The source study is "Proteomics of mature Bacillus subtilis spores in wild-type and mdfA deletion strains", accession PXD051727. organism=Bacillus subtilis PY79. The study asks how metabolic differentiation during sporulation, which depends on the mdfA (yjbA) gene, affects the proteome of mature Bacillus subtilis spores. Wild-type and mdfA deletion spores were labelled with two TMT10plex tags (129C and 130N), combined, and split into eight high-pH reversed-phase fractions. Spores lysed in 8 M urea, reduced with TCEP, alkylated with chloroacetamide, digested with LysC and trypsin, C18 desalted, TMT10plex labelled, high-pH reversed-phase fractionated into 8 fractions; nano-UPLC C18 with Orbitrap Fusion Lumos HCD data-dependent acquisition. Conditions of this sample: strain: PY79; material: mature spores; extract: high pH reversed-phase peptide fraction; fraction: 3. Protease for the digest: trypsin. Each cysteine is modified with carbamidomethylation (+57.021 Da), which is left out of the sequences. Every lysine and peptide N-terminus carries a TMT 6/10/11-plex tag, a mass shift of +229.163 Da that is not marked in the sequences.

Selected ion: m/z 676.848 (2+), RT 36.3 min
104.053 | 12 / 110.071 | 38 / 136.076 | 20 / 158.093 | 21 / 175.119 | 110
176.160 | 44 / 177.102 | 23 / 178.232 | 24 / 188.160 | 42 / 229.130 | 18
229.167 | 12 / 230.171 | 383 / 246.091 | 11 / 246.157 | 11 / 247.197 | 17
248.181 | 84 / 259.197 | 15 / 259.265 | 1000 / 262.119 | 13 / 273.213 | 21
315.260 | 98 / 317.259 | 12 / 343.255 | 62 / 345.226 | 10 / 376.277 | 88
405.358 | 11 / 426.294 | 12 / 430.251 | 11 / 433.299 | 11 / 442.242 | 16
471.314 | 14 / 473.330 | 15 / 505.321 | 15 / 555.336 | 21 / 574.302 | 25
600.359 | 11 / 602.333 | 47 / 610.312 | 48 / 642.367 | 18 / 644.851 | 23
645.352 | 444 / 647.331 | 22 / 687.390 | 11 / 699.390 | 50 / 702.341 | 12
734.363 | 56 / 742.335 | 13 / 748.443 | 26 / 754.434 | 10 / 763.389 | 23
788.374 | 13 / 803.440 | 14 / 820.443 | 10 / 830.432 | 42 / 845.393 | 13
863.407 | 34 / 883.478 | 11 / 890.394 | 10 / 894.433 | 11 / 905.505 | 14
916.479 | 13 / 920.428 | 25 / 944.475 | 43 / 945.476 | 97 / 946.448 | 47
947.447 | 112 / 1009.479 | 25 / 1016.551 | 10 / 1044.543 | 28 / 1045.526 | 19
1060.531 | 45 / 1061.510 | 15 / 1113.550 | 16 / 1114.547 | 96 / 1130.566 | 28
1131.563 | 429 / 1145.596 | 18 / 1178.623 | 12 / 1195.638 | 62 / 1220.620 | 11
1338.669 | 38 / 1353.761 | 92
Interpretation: LM[Oxidation]ESGMNVAR
Reliability: high
Modifications: oxidation on M2; Chemical formula: C52[13C]4H98N15[15N]O18S2; Calculated mass: 1351.6791 Da; Explained intensity: 25%; Protein: Pyruvate kinase (pyk, P80885); Position in protein: 23-32; Observed mass: 1351.681 Da
Peak identities:
175.119 → y1
246.157 → y2
345.226 → y3
647.331 → y6
734.363 → y7
863.407 → y8
343.255 → b1
763.389 → b5
894.433 → b6
158.093 → y1-NH3
229.130 → y2-NH3
442.242 → y4-NH3
845.393 → y8-H2O
946.448 → y9-CH4SO
426.294 → b2-CH4SO
555.336 → b3-CH4SO
642.367 → b4-CH4SO
699.390 → b5-CH4SO
830.432 → b6-CH4SO
944.475 → b7-CH4SO
315.260 → a1
644.851 → precursor-CH4SO^2+
104.053 → M immonium
230.171 → intact tag